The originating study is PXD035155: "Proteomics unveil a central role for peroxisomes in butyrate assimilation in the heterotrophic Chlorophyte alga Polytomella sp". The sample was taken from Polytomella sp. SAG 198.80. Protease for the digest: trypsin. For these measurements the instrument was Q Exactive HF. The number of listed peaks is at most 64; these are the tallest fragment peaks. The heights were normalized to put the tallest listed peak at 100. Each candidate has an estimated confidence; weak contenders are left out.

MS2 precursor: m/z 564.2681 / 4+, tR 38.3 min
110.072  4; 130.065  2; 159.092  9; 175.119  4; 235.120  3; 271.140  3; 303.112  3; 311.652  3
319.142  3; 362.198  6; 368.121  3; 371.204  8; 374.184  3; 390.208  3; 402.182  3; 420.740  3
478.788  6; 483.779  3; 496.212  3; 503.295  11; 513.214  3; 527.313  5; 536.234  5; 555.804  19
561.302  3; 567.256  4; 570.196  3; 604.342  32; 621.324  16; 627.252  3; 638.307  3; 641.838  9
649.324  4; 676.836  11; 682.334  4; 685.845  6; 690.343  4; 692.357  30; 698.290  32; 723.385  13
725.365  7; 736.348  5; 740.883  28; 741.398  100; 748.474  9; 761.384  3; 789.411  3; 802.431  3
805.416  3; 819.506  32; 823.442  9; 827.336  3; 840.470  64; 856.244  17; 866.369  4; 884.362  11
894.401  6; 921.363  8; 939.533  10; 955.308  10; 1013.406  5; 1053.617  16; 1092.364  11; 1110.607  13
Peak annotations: 175.119 [y1 +R]; 390.208 [y3 +TN]; 503.295 [y4 +L]; 604.342 [y5 +T]; 741.398 [y6 +H]; 371.204 [y6^2+]; 840.470 [y7 +V]; 420.740 [y7^2+]; 939.533 [y8 +V]; 1110.607 [y10 +GN]; 555.804 [y10^2+]; 621.324 [y11^2+ +M]; 685.845 [y12^2+ +E]; 496.212 [b4]; 627.252 [b5 +M]; 698.290 [b6 +A]; 884.362 [b7 +W]; 1013.406 [b8 +E]; 723.385 [y6-H2O]; 362.198 [y6-H2O^2+]; 823.442 [y7-NH3]; 676.836 [y12-H2O^2+]; 866.369 [b7-H2O]; 271.140 [internal GNV]; 303.112 [internal MGN]; 368.121 [internal HDD]; 402.182 [internal MGNV]; 110.072 [immonium H]; 159.092 [immonium W]
Assignment: KHDDMAWEMGNVVHTLTNR, 99%
Chemical formula: C95H148N30O30S2
Mass error: +0.6 ppm
Explained intensity: 61%
Cleavages seen: 13 of 18
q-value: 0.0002
Protein: 1,4-alpha-glucan branching enzyme (PPAR00522_LOCUS14959, A0A7S0YKA0)
Protein positions: 618-636